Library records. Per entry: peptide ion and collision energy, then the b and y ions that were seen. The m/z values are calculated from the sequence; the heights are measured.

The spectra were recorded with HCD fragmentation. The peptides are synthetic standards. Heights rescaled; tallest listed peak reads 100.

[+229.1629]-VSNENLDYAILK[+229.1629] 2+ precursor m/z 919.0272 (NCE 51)
329.24	100 "b1"
376.28	45 "y1"
416.27	50 "b2"
489.36	19 "y2"
530.31	37 "b3"
602.44	4 "y3"
659.36	30 "b4"
673.48	2 "y4"
773.40	27 "b5"
886.48	4 "b6"
1001.51	24 "b7"
1164.57	1 "b8"

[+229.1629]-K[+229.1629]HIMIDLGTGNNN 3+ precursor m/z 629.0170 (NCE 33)
133.06	12 "y1"
247.10	8 "y2"
294.22	3 "b1 2+"
362.75	7 "b2 2+"
419.29	18 "b3 2+"
484.81	24 "b4 2+"
541.35	16 "b5 2+"
587.43	4 "b1"
598.86	100 "b6 2+"
655.41	25 "b7 2+"
683.92	40 "b8 2+"
734.44	9 "b9 2+"
762.95	9 "b10 2+"
819.97	13 "b11 2+"
877.00	2 "b12 2+"
1196.72	2 "b6"

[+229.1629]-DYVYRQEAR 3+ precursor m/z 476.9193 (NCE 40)
175.12	63 "y1"
246.16	82 "y2"
330.18	3 "y5 2+"
345.20	79 "b1"
375.20	13 "y3"
411.71	5 "y6 2+"
461.25	5 "y7 2+"
463.75	19 "b5 2+"
503.26	32 "y4"
508.26	100 "b2"
527.78	9 "b6 2+"
542.78	43 "y8 2+"
592.30	21 "b7 2+"
607.33	53 "b3"
627.82	5 "b8 2+"
770.39	11 "b4"
822.42	2 "y6"

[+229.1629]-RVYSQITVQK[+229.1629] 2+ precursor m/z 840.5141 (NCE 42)
376.28	100 "y1"
386.27	60 "b1"
432.25	8 "b5 2+"
504.33	53 "y2"
539.32	6 "b7 2+"
603.40	48 "y3"
648.40	5 "b3"
704.45	28 "y4"
735.44	18 "b4"
817.53	13 "y5"
863.49	18 "b5"
976.58	8 "b6"
1032.63	14 "y7"
1077.63	9 "b7"
1176.69	7 "b8"
1195.69	11 "y8"
1294.76	8 "y9"
1304.75	11 "b9"

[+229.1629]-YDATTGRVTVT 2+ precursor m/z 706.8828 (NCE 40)
120.07	5 "y1"
219.13	13 "y2"
393.23	33 "b1"
497.76	52 "b7 2+"
508.26	100 "b2"
547.30	4 "b8 2+"
575.35	2 "y5"
579.30	30 "b3"
597.82	17 "b9 2+"
632.37	8 "y6"
647.35	9 "b10 2+"
680.35	41 "b4"
733.42	7 "y7"
781.39	17 "b5"
834.47	7 "y8"
838.41	13 "b6"
905.51	49 "y9"
994.52	1 "b7"
1020.53	13 "y10"
1194.63	6 "b9"